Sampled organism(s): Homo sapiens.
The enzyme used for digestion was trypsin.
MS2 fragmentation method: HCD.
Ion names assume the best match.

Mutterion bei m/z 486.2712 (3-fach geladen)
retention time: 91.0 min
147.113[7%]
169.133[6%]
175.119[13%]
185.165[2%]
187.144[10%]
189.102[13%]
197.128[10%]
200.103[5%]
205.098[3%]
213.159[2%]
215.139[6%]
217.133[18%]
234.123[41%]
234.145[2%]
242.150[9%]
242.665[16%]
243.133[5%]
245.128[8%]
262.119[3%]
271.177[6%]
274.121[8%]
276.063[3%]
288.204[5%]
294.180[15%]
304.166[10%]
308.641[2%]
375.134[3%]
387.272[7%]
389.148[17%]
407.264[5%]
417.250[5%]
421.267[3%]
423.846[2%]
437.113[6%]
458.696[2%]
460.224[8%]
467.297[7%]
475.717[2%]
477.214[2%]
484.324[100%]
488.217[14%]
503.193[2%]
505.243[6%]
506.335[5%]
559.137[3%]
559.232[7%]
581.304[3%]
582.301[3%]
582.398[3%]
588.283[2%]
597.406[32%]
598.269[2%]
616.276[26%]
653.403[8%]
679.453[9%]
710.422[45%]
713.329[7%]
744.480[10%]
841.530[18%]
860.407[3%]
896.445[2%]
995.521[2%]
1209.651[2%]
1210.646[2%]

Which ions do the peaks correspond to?
175.119 is y_1 | 288.204 is y_2 | 387.272 is y_3 | 484.324 is y_4 | 242.665 is y_4^2 | 597.406 is y_5 | 744.480 is y_6 | 841.530 is y_7 | 421.267 is y_7^2 | 274.121 is b_2 | 389.148 is b_3 | 488.217 is b_4 | 616.276 is b_5 | 713.329 is b_6 | 860.407 is b_7 | 271.177 is y_2-NH3 | 467.297 is y_4-NH3 | 598.269 is b_5-H2O | 460.224 is a_4 | 588.283 is a_5 | 169.133 is int(PV-CO) | 185.165 is int(VL-CO) | 197.128 is int(PV) | 213.159 is int(VL) | 217.133 is int(PF-CO) | 245.128 is int(PF) | 276.063 is int(C[+57.0215]D) | 375.134 is int(C[+57.0215]DV) | 503.193 is int(C[+57.0215]DVQ)

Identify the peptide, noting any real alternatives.
LC[+57.0215]DVQPFLPVLR - 0.99

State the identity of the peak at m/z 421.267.
Peak m/z 421.267 -> y_7^2: the last 7 residues (PFLPVLR), charge 2+.

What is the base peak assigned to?
mz=484.324; ion=y_4; description=the last 4 residues (PVLR), charge 1+